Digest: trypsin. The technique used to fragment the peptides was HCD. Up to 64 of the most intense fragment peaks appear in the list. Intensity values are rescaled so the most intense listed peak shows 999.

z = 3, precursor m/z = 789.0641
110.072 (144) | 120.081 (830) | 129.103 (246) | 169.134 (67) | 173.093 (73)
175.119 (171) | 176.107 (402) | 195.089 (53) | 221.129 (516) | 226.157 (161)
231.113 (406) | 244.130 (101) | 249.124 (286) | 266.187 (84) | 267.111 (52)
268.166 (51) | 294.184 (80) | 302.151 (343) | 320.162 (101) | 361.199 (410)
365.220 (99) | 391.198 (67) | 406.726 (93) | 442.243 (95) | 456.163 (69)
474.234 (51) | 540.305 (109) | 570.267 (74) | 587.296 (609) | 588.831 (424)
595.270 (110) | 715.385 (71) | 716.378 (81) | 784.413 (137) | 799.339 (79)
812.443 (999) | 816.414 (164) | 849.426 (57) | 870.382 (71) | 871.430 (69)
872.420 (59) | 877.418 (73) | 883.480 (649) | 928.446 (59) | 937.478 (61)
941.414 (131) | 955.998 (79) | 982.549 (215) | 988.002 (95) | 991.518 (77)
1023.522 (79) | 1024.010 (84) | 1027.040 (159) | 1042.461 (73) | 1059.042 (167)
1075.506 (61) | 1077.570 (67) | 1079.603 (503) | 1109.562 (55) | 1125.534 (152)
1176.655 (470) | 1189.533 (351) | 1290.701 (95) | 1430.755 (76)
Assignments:
y1	175.119
y2	361.199
y4	587.296
y5	715.385
y6	812.443
y6++	406.726
y7	883.480
y7++	442.243
y8	982.549
y9	1079.603
y9++	540.305
y10	1176.655
y10++	588.831
y11	1290.701
y14++	816.414
y16++	937.478
y17++	988.002
y18++	1023.522
y19++	1059.042
y20++	1109.562
b2	249.124
b3	320.162
b4	391.198
b8	871.430
b11	1189.533
b11++	595.270
y4-NH3	570.267
y13-CH4SO	1430.755
y14-CH4SO++	784.413
y15-NH3++	872.420
y17-CH4SO++	955.998
y18-CH4SO++	991.518
y19-CH4SO++	1027.040
b2-H2O	231.113
b3-H2O	302.151
b5-H2O	474.234
b11-CH4SO	1125.534
a2	221.129
int. TA	173.093
int. HG	195.089
int. PK	226.157
int. TAA	244.130
int. EH	267.111
int. PVA	268.166
int. PPV	294.184
int. PPVA	365.220
Imm-H	110.072
Imm-F	120.081
Assignment: FTAATLEHGM(+15.99)NPPVAPKPEWR
Probability: 0.99
PTMs: oxidation on M10
Elemental formula: C107H161N29O30S
Calculated monoisotopic mass: 2364.1685 Da
Error: +0.8 ppm
Matched intensity: 86%
Backbone bonds with an ion: 17 of 20
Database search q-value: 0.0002
Precursor neutral mass: 2364.170 Da
Stretches of unproven order: L6-E7, G9-M10, P18-E19